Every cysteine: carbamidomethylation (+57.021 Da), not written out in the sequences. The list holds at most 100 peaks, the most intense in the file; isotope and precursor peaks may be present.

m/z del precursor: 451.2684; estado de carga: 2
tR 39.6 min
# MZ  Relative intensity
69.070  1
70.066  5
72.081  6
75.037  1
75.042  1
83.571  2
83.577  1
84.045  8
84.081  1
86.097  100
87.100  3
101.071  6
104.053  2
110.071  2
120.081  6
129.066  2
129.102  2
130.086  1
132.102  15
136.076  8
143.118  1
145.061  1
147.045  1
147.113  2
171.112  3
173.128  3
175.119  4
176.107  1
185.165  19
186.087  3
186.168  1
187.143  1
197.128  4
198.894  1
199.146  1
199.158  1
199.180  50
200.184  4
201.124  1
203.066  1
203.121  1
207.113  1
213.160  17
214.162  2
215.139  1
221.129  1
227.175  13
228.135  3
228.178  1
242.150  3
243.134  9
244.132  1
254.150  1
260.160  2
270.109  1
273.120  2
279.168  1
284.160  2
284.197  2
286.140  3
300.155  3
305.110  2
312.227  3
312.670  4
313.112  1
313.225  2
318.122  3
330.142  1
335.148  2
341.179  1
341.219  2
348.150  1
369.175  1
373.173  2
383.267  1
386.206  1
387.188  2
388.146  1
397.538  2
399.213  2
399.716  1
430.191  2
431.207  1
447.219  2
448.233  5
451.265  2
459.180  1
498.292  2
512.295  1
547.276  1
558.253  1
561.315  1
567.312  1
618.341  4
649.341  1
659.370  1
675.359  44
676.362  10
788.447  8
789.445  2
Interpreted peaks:
175.119	y(1)
335.148	y(2)
448.233	y(3)
561.315	y(4)
618.341	y(5)
675.359	y(6)
788.447	y(7)
227.175	b(2)
284.197	b(3)
341.219	b(4)
318.122	y(2)-NH3
431.207	y(3)-NH3
199.180	a(2)
313.225	a(4)
451.265	p 2+
143.118	int(LG-CO)
171.112	int(LG)
228.135	int(LGG)
86.097	immonium L/I
87.100	immonium L/I 13C
200.184	a(2) 13C
228.178	b(2) 13C
676.362	y(6) 13C
789.445	y(7) 13C
Match: ILGGLLCR
Confidence: 0.99
Molecular formula: C39H72N12O10S; Mass error: +0.8 ppm; Matched intensity: 58%; Taxon: Psylliodes chrysocephalus; Order not fixed by the main ion series: none

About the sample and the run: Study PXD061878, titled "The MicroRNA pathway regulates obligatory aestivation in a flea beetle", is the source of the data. Derived from Psylliodes chrysocephalus. Sample details: material: whole body, adult females (pool of 4). The digestion used trypsin. The measurements used Q Exactive as the mass spectrometer and HCD for fragmentation.